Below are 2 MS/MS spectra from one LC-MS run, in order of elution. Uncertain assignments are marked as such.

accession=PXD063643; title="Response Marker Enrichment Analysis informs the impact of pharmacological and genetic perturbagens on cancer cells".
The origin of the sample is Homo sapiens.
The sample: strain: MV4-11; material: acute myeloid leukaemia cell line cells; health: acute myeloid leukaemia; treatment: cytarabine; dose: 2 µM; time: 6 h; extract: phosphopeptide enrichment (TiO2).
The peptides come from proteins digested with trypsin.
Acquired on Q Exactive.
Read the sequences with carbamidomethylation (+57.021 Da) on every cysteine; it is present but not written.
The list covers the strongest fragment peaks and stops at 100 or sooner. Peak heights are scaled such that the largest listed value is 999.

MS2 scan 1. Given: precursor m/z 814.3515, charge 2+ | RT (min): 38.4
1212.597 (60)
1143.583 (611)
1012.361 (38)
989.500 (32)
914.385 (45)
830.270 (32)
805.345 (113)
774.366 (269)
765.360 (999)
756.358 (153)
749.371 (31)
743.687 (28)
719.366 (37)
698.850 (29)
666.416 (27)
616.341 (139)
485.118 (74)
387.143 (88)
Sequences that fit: no peptide assigned

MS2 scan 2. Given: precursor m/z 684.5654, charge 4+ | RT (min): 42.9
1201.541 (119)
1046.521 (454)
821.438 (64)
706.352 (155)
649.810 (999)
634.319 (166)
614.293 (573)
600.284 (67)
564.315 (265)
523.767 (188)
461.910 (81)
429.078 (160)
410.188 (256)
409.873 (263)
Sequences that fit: not identified